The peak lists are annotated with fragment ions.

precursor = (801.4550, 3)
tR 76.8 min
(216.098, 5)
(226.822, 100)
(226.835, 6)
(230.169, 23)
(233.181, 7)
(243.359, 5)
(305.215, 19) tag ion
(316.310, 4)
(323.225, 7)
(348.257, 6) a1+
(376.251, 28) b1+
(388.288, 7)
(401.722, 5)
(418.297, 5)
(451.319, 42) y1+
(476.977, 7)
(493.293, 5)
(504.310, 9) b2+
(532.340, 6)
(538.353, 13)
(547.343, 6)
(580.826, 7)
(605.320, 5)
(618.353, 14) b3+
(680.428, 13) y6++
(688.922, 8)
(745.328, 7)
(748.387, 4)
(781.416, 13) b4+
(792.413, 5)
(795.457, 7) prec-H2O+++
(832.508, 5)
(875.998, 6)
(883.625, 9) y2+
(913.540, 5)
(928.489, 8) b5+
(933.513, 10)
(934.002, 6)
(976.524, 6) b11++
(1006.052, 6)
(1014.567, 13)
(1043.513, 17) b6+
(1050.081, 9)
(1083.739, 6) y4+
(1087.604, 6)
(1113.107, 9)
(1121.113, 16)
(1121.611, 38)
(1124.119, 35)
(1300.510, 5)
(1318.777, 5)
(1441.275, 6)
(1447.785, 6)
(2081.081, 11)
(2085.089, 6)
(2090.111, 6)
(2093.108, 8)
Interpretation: (tmtpro)-AQNYFDFESLK(tmtpro)K(tmtpro)
Match probability: 99%
Other candidates: none found
Modified residues: a TMTpro tag on the N-terminus, a TMTpro tag on K11 and a TMTpro tag on K12 | Elemental formula: C93[13C]21H175N19[15N]6O30 | Error: -1.3 ppm | Matched intensity: 30% | Cleavages seen: 9 of 11 | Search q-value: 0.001 | Source protein: Protein-P-II uridylyltransferase (glnD, Q6MLQ2) | Measured neutral mass: 2401.343 Da | Order not shown by the fragments: F7-E8, S9-L10

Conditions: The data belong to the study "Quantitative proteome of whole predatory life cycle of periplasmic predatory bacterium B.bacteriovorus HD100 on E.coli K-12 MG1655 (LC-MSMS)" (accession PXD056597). Organism of origin: Bdellovibrio bacteriovorus HD100. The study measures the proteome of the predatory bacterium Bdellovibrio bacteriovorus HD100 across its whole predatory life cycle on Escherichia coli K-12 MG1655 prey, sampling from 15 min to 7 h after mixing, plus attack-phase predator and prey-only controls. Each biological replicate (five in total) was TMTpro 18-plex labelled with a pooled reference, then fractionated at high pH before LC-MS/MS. Sample conditions: strain: HD100 and K-12 MG1655; material: cell pellet; genotype: wild type; medium: Ca/HEPES buffer. Enzymatic digestion was performed using trypsin. The instrument was Orbitrap Fusion Lumos.